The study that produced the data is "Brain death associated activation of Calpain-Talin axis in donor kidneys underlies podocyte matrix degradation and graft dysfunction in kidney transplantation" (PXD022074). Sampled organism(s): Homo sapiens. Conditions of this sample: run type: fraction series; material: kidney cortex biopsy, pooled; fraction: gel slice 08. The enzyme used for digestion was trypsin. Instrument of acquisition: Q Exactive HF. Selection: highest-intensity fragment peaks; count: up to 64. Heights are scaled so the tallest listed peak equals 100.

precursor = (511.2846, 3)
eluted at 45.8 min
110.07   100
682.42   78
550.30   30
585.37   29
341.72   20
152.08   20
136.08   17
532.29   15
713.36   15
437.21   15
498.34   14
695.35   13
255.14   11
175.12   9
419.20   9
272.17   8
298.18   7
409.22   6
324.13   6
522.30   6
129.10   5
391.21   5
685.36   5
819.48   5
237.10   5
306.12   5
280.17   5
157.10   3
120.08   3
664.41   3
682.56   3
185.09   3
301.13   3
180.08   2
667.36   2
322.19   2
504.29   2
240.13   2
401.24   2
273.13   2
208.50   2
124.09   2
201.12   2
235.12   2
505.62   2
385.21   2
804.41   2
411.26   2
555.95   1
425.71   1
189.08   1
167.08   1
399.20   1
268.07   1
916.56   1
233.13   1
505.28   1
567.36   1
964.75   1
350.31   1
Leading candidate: (+42.01)-HGSIIYHPSLLPR
ID confidence: moderate
Not ruled out: (+42.01)-HGSIIYHPSILPR - very weak
Identified fragments, taking the likeliest candidate: immonium H 110.07, immonium Y 136.08, a1+ 152.08, internal-PS-CO 157.10, internal-PS-H2O 167.08, y1+ 175.12, b1+ 180.08, internal-PS 185.09, internal-SI 201.12, internal-HP 235.12, b2+ 237.10, y2-NH3+ 255.14, y2+ 272.17, internal-YH-CO 273.13, internal-PSL-H2O 280.17, internal-PSL 298.18, internal-YH 301.13, b3-H2O+ 306.12, b3+ 324.13, y6++ 341.72, y7-H2O++ 401.24, a4+ 409.22, internal-PSLL 411.26, b4-H2O+ 419.20, b7++ 425.71, b4+ 437.21, y4+ 498.34, prec-H2O+++ 505.28, prec-H2O+++ M+1 505.62, a5+ 522.30, b5-H2O+ 532.29, b5+ 550.30, y5-H2O+ 567.36, y5+ 585.37, y6-H2O+ 664.41, y6+ 682.42, a6+ 685.36, b6-H2O+ 695.35, b6+ 713.36, y7+ 819.48